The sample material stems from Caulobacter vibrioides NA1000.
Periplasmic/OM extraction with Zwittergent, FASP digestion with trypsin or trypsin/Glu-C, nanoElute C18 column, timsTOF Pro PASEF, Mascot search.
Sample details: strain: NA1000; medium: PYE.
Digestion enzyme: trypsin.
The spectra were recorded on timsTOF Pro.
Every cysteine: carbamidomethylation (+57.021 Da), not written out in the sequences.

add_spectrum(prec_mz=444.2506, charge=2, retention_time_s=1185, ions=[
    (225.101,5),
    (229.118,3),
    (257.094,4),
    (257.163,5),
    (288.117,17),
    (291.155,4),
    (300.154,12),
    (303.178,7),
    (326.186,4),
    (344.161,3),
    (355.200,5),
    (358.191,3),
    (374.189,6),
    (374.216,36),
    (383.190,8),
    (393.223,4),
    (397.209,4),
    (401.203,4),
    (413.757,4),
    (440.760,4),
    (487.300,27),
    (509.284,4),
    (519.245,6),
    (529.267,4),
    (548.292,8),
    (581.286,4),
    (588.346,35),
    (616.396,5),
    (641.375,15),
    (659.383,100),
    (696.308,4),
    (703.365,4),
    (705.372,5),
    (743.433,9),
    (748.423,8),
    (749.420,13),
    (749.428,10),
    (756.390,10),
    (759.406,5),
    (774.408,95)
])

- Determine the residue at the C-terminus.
  R = arginine.

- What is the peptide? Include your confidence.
  * IDATIAGAR: 99%

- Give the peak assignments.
  - 229.118: b2
- 288.117: int(DAT)
- 300.154: b3
- 303.178: y3
- 374.216: y4
- 383.190: b4-18
- 401.203: b4
- 487.300: y5
- 588.346: y6
- 641.375: y7-18
- 659.383: y7
- 756.390: y8-18
- 774.408: y8

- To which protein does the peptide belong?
  DNA-3-methyladenine glycosylase I (CCNA_00386, A0A0H3C566), residues 97 to 105.